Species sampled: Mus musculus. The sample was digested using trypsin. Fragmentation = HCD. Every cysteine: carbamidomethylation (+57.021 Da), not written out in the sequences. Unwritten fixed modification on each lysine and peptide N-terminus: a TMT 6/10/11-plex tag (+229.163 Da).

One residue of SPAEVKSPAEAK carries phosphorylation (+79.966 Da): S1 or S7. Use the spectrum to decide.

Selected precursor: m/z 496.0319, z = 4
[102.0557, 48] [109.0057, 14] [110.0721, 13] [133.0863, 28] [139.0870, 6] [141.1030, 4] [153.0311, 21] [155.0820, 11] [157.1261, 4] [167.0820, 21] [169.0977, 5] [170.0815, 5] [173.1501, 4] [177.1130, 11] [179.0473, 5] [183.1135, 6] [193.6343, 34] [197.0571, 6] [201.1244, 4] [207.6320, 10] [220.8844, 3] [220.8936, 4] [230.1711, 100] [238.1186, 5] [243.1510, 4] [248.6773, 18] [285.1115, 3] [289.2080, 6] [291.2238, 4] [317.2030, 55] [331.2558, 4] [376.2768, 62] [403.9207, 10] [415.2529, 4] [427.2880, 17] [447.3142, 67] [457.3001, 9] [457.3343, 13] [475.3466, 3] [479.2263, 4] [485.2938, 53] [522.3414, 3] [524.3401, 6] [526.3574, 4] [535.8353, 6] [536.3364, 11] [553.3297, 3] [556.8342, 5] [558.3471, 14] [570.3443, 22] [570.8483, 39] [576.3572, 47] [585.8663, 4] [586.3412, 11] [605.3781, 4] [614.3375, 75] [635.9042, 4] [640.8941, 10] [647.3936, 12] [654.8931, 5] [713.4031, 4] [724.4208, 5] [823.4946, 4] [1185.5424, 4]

Assigned site S7: SPAEVKS[Phospho]PAEAK. The ions b1 at 317.2030, b3 at 485.2938 and b4 at 614.3375 fit S7 and not S1.

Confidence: secure
Fragment annotation: 102.0557 [imm. E] | 141.1030 [internal-PA-28] | 169.0977 [internal-PA] | 230.1711 [intact tag] | 289.2080 [a1] | 317.2030 [b1] | 376.2768 [y1] | 447.3142 [y2] | 457.3001 [a3] | 457.3343 [internal-VK] | 485.2938 [b3] | 535.8353 [b6^2] | 558.3471 [y3-18] | 570.3443 [b7-98^2] | 576.3572 [y3] | 585.8663 [y7-98^2] | 586.3412 [a4] | 614.3375 [b4] | 647.3936 [y4] | 713.4031 [b5]